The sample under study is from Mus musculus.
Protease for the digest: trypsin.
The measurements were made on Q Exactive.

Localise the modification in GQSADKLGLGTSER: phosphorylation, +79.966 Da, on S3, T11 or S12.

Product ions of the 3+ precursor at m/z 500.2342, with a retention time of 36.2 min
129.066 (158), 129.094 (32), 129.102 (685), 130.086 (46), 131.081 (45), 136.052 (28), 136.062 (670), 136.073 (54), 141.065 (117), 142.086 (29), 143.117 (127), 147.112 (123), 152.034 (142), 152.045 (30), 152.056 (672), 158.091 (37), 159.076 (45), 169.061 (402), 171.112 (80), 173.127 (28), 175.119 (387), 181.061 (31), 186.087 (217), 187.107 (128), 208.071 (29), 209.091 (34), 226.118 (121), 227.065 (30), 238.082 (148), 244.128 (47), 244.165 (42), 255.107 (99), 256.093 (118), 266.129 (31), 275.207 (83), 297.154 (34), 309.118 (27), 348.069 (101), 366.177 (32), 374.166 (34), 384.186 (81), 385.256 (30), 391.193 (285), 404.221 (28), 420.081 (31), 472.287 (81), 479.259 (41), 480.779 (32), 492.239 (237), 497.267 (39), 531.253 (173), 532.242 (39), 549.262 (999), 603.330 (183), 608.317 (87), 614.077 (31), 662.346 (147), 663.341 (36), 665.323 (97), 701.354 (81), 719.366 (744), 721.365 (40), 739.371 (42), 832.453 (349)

Looking at y5 at 549.262, y7 at 719.366 and y8 at 832.453, the match is with S3, not with T11. Fits S3, not S12: y5 at 549.262, y7 at 719.366 and y8 at 832.453. S3 is the site: GQS[Phospho]ADKLGLGTSER.

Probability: 99%
Ions assigned: 131.081 -> GT-CO internal, 141.065 -> GT-H2O internal, 143.117 -> LG-CO internal, 158.091 -> a2, 159.076 -> GT internal, 169.061 -> b2-NH3, 171.112 -> LG internal, 175.119 -> y1, 186.087 -> b2, 244.128 -> DK internal, 255.107 -> b3-H3PO4, 266.129 -> y5-H2O++, 374.166 -> y3-NH3, 391.193 -> y3, 480.779 -> y9++, 492.239 -> y4, 531.253 -> y5-H2O, 549.262 -> y5, 608.317 -> y12-H3PO4++, 662.346 -> y6, 701.354 -> y7-H2O, 719.366 -> y7, 739.371 -> b8-H3PO4, 832.453 -> y8